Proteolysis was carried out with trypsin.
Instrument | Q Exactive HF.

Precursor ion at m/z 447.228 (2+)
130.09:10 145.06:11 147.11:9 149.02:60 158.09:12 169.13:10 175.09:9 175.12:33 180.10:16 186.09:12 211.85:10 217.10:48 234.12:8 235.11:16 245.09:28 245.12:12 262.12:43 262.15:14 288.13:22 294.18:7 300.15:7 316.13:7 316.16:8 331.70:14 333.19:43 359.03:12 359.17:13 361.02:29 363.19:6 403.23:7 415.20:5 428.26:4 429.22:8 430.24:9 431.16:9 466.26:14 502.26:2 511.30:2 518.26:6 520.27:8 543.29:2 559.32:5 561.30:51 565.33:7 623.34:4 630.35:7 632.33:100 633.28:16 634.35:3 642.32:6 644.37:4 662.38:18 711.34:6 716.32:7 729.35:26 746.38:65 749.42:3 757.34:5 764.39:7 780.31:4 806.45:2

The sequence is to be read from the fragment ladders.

The neutral mass calculated from the precursor m/z 447.228 and charge 2+ is 892.441 Da.

For the y series, read from the C-terminus and start from water plus a proton (19.018):
y1 175.12: +156.10 = R
y2 262.15: +87.03 = S
y3 333.19: +71.04 = A
y5 561.30: +228.11 = maybe D + L/I, or E + V, or M + P; order not shown
y6 632.33: +71.03 = A
y7 746.38: +114.05 = N
Going from the last y ion to the whole peptide (MH+): 147.07 = F

So far the sequence reads FNA{228.11}ASR, with masses in place of the unread parts.

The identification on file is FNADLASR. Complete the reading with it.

- DL: calculated 228.111, observed 228.11
The peptide's calculated mass is 892.440 Da.

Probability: 99%
Fragment assignments: 158.09 y1-NH3+; 175.12 y1+; 186.09 int(NA); 234.12 a2+; 245.09 b2-NH3+; 245.12 y2-NH3+; 262.12 b2+; 262.15 y2+; 300.15 int(ADL); 316.13 b3-NH3+; 316.16 y3-NH3+; 333.19 y3+; 428.26 y4-H2O+; 431.16 b4-NH3+; 543.29 y5-H2O+; 561.30 y5+; 632.33 y6+; 729.35 y7-NH3+; 746.38 y7+